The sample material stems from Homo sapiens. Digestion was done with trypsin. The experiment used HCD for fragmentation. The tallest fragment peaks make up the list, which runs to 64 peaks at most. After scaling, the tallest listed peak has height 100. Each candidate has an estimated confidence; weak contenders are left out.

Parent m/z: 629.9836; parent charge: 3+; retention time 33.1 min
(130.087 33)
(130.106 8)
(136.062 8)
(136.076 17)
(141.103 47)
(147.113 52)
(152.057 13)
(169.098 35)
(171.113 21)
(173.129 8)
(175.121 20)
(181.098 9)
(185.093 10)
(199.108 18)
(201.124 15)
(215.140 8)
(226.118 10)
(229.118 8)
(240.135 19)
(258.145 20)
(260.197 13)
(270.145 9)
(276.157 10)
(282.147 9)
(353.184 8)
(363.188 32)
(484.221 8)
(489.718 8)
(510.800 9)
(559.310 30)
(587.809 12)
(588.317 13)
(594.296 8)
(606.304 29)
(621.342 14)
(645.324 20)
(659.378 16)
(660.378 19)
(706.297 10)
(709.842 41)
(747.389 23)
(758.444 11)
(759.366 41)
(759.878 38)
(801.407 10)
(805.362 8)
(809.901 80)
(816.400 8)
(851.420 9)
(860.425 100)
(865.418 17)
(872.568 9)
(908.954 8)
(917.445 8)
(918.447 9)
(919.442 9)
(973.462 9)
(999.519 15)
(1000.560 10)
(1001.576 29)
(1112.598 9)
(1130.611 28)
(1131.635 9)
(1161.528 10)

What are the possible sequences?
APTTVEDRVGDSTPVSEK
Est. probability: 0.99

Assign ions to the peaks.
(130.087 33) y1-NH3
(130.106 8) ?
(136.062 8) ?
(136.076 17) ?
(141.103 47) a2
(147.113 52) y1
(152.057 13) ?
(169.098 35) b2
(171.113 21) int. PT-CO
(173.129 8) int. TV-CO
(175.121 20) ?
(181.098 9) int. PT-H2O
(185.093 10) ?
(199.108 18) int. PT
(201.124 15) int. TV
(215.140 8) ?
(226.118 10) ?
(229.118 8) int. VE
(240.135 19) ?
(258.145 20) y2-H2O
(260.197 13) ?
(270.145 9) b3
(276.157 10) y2
(282.147 9) ?
(353.184 8) b4-H2O
(363.188 32) y3
(484.221 8) ?
(489.718 8) ?
(510.800 9) ?
(559.310 30) y5
(587.809 12) y11++
(588.317 13) ?
(594.296 8) ?
(606.304 29) y17+++
(621.342 14) ?
(645.324 20) y12++
(659.378 16) ?
(660.378 19) ?
(706.297 10) ?
(709.842 41) y13++
(747.389 23) y7
(758.444 11) ?
(759.366 41) ?
(759.878 38) ?
(801.407 10) ?
(805.362 8) ?
(809.901 80) y15++
(816.400 8) ?
(851.420 9) y16-H2O++
(860.425 100) y16++
(865.418 17) ?
(872.568 9) ?
(908.954 8) y17++
(917.445 8) ?
(918.447 9) ?
(919.442 9) y9
(973.462 9) ?
(999.519 15) ?
(1000.560 10) ?
(1001.576 29) ?
(1112.598 9) ?
(1130.611 28) ?
(1131.635 9) ?
(1161.528 10) ?